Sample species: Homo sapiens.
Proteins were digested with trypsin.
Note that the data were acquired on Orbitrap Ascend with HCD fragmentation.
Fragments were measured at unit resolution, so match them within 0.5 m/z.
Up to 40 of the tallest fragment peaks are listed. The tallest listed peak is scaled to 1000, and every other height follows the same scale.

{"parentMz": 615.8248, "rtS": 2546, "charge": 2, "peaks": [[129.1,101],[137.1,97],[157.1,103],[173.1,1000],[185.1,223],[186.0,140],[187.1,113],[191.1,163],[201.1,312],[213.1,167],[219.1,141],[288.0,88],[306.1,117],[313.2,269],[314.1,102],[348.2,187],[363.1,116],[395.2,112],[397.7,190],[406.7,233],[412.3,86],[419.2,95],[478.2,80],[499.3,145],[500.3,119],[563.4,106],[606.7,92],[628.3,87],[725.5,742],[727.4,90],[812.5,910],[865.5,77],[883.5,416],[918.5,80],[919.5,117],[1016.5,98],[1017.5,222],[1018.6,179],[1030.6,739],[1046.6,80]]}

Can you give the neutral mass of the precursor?
1229.635 Da. Working: subtract the proton mass 1.00728 from the m/z, then multiply by 2.

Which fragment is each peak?
y1-H2O+: 137.1
a2+: 173.1
b2+: 201.1
y3+: 313.2
b3+: 348.2
y4-NH3+: 395.2
y8++: 406.7
y4+: 412.3
b4+: 419.2
y5+: 499.3
y11-H2O++: 563.4
precursor-H2O++: 606.7
y6+: 628.3
y7+: 725.5
y8+: 812.5
y9-H2O+: 865.5
y9+: 883.5
b9+: 918.5
y10+: 1030.6

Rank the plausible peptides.
SIFASPESVTGK(+8.01)
How sure: 0.99

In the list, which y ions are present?
y3, y4, y5, y6, y7, y8, y9 and y10.

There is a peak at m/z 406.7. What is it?
Assignment for m/z 406.7: y8++, i.e. the last 8 residues (SPESVTGK), charge 2+.